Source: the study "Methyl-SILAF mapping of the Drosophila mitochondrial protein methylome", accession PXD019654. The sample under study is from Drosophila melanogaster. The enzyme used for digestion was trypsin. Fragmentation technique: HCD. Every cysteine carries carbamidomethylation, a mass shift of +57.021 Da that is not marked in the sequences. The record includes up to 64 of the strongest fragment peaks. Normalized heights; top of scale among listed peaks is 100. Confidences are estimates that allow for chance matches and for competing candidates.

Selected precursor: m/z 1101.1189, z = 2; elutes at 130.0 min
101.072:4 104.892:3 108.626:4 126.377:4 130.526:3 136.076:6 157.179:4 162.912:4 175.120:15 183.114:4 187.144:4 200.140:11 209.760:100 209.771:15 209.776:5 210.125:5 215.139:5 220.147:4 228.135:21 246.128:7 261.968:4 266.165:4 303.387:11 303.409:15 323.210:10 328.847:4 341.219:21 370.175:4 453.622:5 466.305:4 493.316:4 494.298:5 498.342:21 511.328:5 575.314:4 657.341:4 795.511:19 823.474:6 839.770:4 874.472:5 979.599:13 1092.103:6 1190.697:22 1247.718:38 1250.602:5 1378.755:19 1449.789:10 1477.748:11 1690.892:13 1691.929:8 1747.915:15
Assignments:
y1	175.120
y4	498.342
y7	795.511
y9	979.599
y12	1190.697
y13	1247.718
y14	1378.755
y15	1449.789
y18	1690.892
y19	1747.915
y19^2+	874.472
b2	228.135
b3	341.219
b5	511.328
b9	823.474
b2-H2O	210.125
b3-H2O	323.210
b5-H2O	493.316
b5-NH3	494.298
a1	101.072
a2	200.140
parent-H2O^2+	1092.103
Peptide: QVLLGPGSAMGPGGPSPSLPLIR, probability 99%
Modified residues: none
Elemental formula: C98H165N27O28S
Error: +8.8 ppm
Bonds covered: 12 of 22
Protein: Mitochondrial import receptor subunit TOM22 homolog (mge, Q9VZL1)
Precursor neutral mass: 2200.223 Da